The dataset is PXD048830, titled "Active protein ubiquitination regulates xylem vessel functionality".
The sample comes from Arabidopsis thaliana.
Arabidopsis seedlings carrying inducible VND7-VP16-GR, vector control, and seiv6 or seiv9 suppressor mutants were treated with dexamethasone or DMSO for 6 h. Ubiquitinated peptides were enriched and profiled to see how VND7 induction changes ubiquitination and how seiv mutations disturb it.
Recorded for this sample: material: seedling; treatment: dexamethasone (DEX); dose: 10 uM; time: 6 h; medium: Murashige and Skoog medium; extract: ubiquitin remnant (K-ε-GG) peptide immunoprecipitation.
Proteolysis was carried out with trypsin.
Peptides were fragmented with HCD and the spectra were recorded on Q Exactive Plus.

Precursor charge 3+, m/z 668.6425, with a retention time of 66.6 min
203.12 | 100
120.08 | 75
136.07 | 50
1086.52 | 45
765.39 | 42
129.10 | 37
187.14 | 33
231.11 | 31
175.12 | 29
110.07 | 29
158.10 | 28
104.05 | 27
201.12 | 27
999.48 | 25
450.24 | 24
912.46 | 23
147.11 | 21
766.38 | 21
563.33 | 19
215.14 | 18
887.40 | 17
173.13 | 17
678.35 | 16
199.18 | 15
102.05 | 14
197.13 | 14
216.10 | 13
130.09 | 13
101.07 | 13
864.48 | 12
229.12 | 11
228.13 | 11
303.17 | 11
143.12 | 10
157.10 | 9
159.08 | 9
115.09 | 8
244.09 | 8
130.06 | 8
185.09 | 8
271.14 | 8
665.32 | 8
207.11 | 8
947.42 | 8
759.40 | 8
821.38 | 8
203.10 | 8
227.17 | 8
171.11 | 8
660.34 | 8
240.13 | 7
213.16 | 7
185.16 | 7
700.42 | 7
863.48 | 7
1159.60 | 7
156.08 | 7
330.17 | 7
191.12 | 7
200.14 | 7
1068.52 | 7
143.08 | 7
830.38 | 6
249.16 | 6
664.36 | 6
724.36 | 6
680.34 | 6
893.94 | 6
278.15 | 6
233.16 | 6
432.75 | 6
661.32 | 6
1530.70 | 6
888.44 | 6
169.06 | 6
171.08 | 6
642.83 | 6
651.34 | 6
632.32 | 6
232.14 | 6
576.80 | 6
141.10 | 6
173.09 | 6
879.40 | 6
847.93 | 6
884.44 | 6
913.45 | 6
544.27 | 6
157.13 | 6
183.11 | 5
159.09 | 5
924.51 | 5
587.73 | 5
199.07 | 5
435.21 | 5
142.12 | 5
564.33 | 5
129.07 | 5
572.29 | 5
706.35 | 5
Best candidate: MVENDSK[GG]SSFSDLFQR [99%]
Modifications: a diglycine remnant of ubiquitin on K7
Mass error: +0.1 ppm
Explained intensity: 40%
Backbone bonds with an ion: 11 of 15
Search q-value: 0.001
Precursor neutral mass: 2002.906 Da
Order not shown by the fragments: M1-V2, E3-N4, D5-K7
Annotated peaks: Imm-Q = 101.07; Imm-E = 102.05; Imm-M = 104.05; Imm-F = 120.08; y_1 = 175.12; a_2 = 203.12; b_2 = 231.11; y_2 = 303.17; y_3 = 450.24; y_4 = 563.33; y_5-H2O = 660.34; y_5 = 678.35; y_6 = 765.39; y_14(2+) = 887.40; y_7 = 912.46; y_8 = 999.48; y_9 = 1086.52; y_12 = 1530.70